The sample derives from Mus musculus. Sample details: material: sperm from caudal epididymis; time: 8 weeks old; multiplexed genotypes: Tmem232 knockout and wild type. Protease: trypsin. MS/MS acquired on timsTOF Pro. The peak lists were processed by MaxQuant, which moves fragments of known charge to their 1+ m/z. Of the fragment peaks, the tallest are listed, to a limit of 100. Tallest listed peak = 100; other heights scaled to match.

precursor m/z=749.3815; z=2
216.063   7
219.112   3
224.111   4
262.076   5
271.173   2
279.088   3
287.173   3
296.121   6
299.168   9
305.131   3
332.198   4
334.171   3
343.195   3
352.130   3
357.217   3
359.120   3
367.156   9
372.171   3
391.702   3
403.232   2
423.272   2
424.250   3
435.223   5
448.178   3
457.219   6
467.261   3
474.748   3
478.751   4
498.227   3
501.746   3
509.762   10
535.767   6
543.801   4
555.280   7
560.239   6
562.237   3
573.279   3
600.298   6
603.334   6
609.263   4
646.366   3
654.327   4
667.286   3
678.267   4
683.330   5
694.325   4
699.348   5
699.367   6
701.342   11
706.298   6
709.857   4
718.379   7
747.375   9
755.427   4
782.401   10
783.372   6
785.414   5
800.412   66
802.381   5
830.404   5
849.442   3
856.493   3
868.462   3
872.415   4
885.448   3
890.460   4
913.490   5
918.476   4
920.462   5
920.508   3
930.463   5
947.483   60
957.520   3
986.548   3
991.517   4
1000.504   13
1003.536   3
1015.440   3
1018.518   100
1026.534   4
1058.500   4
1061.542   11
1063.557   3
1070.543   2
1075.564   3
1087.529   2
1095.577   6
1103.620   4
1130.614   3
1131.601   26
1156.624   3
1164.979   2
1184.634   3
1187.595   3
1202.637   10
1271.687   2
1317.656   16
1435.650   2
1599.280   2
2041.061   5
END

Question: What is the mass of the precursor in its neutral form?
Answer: Evaluating 2 × (m/z − 1.00728) gives 1496.748 Da.

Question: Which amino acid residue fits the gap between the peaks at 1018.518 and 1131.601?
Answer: A residue mass of 113.084, that of leucine or isoleucine (L/I), matches the observed gap of 113.083.

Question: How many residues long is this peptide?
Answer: Peptide length = 13 residues.

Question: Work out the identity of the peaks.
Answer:
296.121,y2 +NY
367.156,y3 +A
357.217,b3 +KLD
600.298,b5 +QD
701.342,b6 +T
800.412,b7 +V
947.483,b8 +F
1018.518,b9 +A
509.762,b9++
1131.601,b10 +L
1202.637,b11 +A
467.261,b4-H2O
683.330,b6-H2O
782.401,b7-H2O
391.702,b7-H2O++
930.463,b8-NH3
1000.504,b9-H2O
1184.634,b11-H2O
219.112,internal FA
299.168,internal LAN
332.198,internal FAL
359.120,internal DQD
403.232,internal FALA

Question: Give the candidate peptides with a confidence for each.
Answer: KLDQDTVFALANY (high)

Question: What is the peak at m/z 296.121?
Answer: The ion at m/z 296.121 is y2, corresponding to the last 2 residues (NY), charge 1+.

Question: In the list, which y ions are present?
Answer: y2 and y3.

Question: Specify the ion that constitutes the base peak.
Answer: You are looking at b9 at m/z 1018.518, which corresponds to the first 9 residues (KLDQDTVFA), charge 1+.

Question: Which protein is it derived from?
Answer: Alpha-1-antitrypsin 1-1 (Serpina1a, P07758), residues 193 to 205 (not unique: other genes encoding it, 2).